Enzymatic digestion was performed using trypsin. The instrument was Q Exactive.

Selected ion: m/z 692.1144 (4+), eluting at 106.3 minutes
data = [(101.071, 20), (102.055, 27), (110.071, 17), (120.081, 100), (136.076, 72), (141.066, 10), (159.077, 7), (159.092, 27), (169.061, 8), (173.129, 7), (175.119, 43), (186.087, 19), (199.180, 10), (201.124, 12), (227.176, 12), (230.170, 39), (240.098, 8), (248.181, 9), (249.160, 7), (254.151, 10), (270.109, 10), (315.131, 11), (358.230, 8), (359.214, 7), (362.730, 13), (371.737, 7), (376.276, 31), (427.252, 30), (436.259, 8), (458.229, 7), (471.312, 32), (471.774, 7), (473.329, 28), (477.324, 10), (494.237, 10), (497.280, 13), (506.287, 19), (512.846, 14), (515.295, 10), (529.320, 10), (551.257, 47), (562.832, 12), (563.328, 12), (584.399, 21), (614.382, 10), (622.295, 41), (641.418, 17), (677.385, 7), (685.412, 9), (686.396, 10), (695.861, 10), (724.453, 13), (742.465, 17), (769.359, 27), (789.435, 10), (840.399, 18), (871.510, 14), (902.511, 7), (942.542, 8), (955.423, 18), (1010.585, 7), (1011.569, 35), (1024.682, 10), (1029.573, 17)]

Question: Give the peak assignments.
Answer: [(175.119, "y_1 +R"), (494.237, "y_4 +GFD"), (551.257, "y_5 +G"), (622.295, "y_6 +A"), (769.359, "y_7 +F"), (840.399, "y_8 +A"), (955.423, "y_9 +D"), (358.230, "b_2 +(+229.16)-GA"), (471.312, "b_3 +I"), (584.399, "b_4 +L"), (641.418, "b_5 +G"), (742.465, "b_6 +T"), (871.510, "b_7 +E"), (942.542, "b_8 +A"), (1029.573, "b_9 +S"), (724.453, "b_6-H2O"), (1011.569, "b_9-H2O"), (141.066, "internal GT-H2O"), (159.077, "internal GT"), (173.129, "internal SI-CO"), (186.087, "internal GQ"), (199.180, "internal IL-CO"), (201.124, "internal SI"), (227.176, "internal IL"), (315.131, "internal GQE"), (101.071, "Imm-Q"), (102.055, "Imm-E"), (120.081, "Imm-F"), (230.170, "intact tag")]

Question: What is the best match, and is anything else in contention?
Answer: {"(+229.16)-GAILGTEASIILGQEQDAFAGGFDR": "near certain, 99%"}

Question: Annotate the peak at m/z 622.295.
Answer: Peak m/z 622.295 -> y_6: the last 6 residues (AGGFDR), charge 1+.

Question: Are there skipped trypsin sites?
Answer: Missed sites: 0.

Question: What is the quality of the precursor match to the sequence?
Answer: Calculated m/z: 692.1131; error: +1.8 ppm.

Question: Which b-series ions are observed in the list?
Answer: b2, b3, b4, b5, b6, b7, b8 and b9.